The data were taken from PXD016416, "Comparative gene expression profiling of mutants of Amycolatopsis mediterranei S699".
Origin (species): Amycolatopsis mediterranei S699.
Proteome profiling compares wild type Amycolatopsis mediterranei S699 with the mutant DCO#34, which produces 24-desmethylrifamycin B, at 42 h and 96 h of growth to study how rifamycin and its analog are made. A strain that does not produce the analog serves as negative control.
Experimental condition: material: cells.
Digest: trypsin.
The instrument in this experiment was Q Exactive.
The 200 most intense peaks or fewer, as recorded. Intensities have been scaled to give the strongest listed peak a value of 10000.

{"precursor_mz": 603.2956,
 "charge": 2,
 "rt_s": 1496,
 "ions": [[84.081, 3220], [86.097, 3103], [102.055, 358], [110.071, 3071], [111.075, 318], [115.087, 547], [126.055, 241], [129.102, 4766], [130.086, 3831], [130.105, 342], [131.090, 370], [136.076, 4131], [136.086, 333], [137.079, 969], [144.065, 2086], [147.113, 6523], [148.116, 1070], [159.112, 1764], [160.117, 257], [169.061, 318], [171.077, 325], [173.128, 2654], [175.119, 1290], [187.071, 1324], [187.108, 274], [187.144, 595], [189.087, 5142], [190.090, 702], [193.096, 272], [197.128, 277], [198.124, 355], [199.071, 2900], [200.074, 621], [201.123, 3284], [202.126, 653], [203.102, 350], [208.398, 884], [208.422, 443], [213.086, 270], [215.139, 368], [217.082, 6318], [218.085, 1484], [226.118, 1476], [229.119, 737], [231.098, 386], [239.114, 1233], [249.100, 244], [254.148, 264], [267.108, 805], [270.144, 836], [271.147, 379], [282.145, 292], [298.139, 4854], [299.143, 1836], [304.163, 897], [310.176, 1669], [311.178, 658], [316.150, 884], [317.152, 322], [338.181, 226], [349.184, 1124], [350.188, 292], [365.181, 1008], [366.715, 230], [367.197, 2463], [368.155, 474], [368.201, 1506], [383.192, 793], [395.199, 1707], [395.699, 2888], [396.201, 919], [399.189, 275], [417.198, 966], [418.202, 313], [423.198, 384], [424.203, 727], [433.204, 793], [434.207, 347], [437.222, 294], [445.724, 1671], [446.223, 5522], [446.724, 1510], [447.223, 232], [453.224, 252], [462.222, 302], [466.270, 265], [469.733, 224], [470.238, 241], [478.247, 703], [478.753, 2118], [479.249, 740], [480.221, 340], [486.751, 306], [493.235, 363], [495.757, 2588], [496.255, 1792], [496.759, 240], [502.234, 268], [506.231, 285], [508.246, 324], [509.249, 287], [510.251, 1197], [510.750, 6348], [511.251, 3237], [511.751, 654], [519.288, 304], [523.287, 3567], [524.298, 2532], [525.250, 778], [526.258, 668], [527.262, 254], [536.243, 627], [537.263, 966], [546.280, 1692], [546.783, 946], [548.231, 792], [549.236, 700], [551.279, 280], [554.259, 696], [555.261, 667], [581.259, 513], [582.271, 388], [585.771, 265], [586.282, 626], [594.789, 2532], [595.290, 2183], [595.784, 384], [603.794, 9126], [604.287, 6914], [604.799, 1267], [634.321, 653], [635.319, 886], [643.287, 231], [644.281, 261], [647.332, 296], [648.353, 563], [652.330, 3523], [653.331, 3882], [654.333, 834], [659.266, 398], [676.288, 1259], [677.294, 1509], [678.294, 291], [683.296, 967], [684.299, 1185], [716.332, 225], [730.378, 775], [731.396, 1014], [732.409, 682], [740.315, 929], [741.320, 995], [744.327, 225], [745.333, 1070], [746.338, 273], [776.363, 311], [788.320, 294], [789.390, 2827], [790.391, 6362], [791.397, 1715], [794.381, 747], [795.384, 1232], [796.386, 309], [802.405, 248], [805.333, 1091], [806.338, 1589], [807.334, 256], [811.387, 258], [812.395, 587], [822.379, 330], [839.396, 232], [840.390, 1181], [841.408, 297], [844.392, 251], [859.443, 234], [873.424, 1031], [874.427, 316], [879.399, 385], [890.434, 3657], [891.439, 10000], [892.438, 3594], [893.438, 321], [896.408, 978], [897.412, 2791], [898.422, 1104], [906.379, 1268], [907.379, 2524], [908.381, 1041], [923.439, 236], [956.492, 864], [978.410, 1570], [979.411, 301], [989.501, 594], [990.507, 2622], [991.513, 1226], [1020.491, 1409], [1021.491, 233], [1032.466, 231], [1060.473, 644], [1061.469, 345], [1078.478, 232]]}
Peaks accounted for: 84.08 = immonium K-17 | 102.06 = immonium E | 110.07 = immonium H | 111.08 = immonium H isotope | 129.10 = y1-18 | 130.09 = y1-17 | 130.11 = y1-18 isotope | 131.09 = y1-17 isotope | 136.08 = immonium Y | 137.08 = immonium Y isotope | 147.11 = y1 | 148.12 = y1 isotope | 189.09 = a2 | 190.09 = a2 isotope | 199.07 = b2-18 | 200.07 = b2-18 isotope | 217.08 = b2 | 218.09 = b2 isotope | 298.14 = b3-18 | 299.14 = b3-18 isotope | 310.18 = y2 | 311.18 = y2 isotope | 316.15 = b3 | 317.15 = b3 isotope | 338.18 = internal-VTH | 349.18 = y3-18 | 350.19 = y3-18 isotope | 367.20 = y3 | 368.16 = internal-THE | 395.20 = y7^2 | 399.19 = b4-18 | 417.20 = b4 | 418.20 = b4 isotope | 423.20 = internal-HEGV | 445.72 = y8^2 | 466.27 = y4 | 523.29 = y5 | 526.26 = a5 | 527.26 = a5 isotope | 536.24 = b5-18 | 537.26 = y10-17^2 | 554.26 = b5 | 634.32 = y6-18 | 652.33 = y6 | 683.30 = b6 | 740.32 = b7 | 789.39 = y7 | 839.40 = b8 | 890.43 = y8 | 896.41 = b9 | 989.50 = y9
Hits:
1) DTVTHEGVGYK (confidence 99%)
Monoisotopic mass: 1204.5724 Da | Error: +3.5 ppm | Matched intensity: 34% | Bonds covered: 9 of 10 | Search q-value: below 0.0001 | Organism: Amycolatopsis mediterranei | Stretches of unproven order: D1-T2